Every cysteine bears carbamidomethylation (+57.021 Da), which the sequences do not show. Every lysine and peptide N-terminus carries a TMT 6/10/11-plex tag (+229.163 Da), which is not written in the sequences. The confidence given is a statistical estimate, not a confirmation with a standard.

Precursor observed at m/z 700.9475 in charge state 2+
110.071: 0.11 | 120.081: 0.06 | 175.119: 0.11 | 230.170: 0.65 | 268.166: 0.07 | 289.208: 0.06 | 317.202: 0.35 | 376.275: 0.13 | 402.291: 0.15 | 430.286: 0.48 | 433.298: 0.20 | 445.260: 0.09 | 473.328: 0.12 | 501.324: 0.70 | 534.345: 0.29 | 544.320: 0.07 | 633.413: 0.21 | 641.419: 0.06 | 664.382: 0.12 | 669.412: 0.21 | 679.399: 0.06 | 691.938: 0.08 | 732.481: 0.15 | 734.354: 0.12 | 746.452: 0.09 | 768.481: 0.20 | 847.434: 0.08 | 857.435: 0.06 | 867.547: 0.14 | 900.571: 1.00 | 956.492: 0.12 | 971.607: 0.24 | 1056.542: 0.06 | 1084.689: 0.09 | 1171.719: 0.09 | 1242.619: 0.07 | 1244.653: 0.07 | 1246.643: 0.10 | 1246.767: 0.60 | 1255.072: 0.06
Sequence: SLAPAVVTGK
Probability: 99%
Mods: only the fixed ones | Elemental formula: C58[13C]8H115N13[15N]2O17 | Monoisotopic mass: 1399.8804 Da | Precursor mass error: +0.0 ppm | Backbone bonds with an ion: 8 of 9 | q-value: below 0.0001 | Protein match: Aquaporin-2 (AQP2, A0ABI8A8N2) | Residues: 188-197 | Observed mass: 1399.880 Da | Residues the ladder does not order: P4-A5
Labelled peaks:
900.571: y7+
501.324: b3+
230.170: whole tag
430.286: b2+
317.202: b1+
534.345: y3+
971.607: y8+
633.413: y4+
669.412: b5+
433.298: y2+
768.481: b6+
402.291: a2+
732.481: y5+
867.547: b7+
376.275: y1+
473.328: a3+
1084.689: y9+
691.938: p-H2O++
268.166: internal PAV
641.419: a5+
289.208: a1+

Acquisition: Sample origin: Felis catus. Sample details: material: kidney medulla. Proteolysis was carried out with trypsin. Spectra from Orbitrap Fusion Lumos.